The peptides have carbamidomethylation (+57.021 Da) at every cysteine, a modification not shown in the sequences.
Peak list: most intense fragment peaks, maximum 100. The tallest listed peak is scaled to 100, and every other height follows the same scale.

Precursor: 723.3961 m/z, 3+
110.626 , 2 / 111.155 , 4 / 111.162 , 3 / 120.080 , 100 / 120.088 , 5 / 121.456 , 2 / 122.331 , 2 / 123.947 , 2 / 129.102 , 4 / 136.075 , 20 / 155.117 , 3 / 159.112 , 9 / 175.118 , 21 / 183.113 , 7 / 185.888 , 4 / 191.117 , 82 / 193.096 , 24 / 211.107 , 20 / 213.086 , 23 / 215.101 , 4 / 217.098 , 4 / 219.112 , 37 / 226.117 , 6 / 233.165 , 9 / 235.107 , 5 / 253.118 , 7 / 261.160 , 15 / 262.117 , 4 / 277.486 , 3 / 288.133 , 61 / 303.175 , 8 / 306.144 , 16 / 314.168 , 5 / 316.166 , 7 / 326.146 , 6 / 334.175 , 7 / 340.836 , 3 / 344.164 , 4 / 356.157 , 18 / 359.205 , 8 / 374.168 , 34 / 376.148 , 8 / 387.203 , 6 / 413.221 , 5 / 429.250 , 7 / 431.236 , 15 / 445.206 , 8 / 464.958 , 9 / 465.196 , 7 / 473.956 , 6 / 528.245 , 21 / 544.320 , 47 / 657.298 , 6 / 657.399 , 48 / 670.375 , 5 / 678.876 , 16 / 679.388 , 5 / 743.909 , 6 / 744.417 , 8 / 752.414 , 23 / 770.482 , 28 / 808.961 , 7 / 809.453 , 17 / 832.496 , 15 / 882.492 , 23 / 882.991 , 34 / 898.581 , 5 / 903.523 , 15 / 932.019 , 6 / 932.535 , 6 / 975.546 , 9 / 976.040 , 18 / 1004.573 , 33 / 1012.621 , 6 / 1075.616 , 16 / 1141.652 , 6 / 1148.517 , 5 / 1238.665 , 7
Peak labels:
  175.12 y1 +R
  303.18 y2 +Q
  431.24 y3 +Q
  544.32 y4 +L
  657.40 y5 +L
  770.48 y6 +L
  898.58 y7 +K
  1012.62 y8 +N
  1141.65 y9 +E
  678.88 y11^2 +NT
  752.41 y12^2 +F
  808.96 y13^2 +L
  882.49 y14^2 +F
  932.02 y15^2 +V
  975.55 y16^2 +S
  219.11 b2 +AF
  306.14 b3 +S
  413.22 y3-H2O
  670.38 y11-NH3^2
  743.91 y12-NH3^2
  288.13 b3-H2O
  387.20 b4-H2O
  191.12 a2
  217.10 int FS-H2O
  233.17 int FL-CO
  235.11 int FS
  261.16 int FL
  262.12 int FN
  316.17 int FSV-H2O
  334.18 int FSV
  120.08 F immonium
  744.42 y12-NH3^2 13C
  882.99 y14^2 13C
  976.04 y16^2 13C
Peptide call: AFSVFLFNTENKLLLQQR (0.99)
Mods: none
Cleavages seen: 15 of 17
Protein's organism: Homo sapiens
Order taken from the database: A1-F2, N8-T9

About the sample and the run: Organism: Homo sapiens. The enzyme used for digestion was trypsin. Dissociation method: HCD.